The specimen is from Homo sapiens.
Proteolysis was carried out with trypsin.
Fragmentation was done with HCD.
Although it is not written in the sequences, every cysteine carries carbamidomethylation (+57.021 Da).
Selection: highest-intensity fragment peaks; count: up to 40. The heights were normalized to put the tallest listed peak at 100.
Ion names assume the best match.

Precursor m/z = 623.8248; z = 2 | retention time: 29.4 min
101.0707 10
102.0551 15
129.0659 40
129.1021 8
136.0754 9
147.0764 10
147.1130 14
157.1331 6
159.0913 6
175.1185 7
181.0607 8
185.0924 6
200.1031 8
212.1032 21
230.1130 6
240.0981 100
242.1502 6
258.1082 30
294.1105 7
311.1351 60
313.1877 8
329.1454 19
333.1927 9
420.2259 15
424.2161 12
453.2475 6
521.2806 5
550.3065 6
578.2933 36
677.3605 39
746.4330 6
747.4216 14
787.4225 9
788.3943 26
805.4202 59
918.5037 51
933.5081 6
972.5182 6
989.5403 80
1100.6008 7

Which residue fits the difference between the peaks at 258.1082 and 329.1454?
They sit 71.0372 apart, and that matches alanine (A) (residue mass 71.0371).

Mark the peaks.
147.11: y1
333.19: y2
420.23: y3
578.29: y5
677.36: y6
805.42: y7
918.50: y8
989.54: y9
258.11: b2
329.15: b3
129.10: y1-H2O
788.39: y7-NH3
972.52: y9-NH3
240.10: b2-H2O
311.14: b3-H2O
424.22: b4-H2O
102.06: a1
230.11: a2
200.10: QA internal
242.15: IQ internal
313.19: QAI internal
101.07: Imm-Q
159.09: Imm-W

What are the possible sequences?
1. [Acetyl]-SQAIQVGTSWK - very high

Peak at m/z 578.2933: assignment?
m/z 578.2933 is labelled y5, which refers to the last 5 residues (GTSWK), charge 1+.

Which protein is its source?
Thyroglobulin (TG, P01266), residues 2213 to 2223.

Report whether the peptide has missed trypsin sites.
It has none.